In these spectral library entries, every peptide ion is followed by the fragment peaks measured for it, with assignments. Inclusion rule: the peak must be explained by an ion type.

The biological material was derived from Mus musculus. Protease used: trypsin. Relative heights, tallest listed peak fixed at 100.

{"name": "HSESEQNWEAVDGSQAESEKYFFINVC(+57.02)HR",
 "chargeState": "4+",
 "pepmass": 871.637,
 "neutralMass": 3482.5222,
 "peakList": {"101.071": [31, "immonium Q"],"110.071": [23, "immonium H"],"120.081": [61, "immonium F"],"136.076": [26, "immonium Y"],"159.091": [100, "immonium W"],"175.119": [45, "y1"],"499.701": [31, "b8++"],"555.711": [21, "b9-NH3++"],"685.320": [38, "y5"],"698.269": [33, "b6"],"798.400": [21, "y6"],"812.315": [79, "b7"],"900.429": [26, "y14++"],"945.474": [30, "y7"],"998.388": [33, "b8"],"1036.487": [39, "y17++"],"1092.539": [24, "y8"],"1094.001": [80, "y18++"],"1127.444": [18, "b9"],"1143.538": [28, "y19++"],"1179.046": [33, "y20++"],"1243.568": [22, "y21++"],"1255.604": [28, "y9"]}}
Reliability: confident, 99%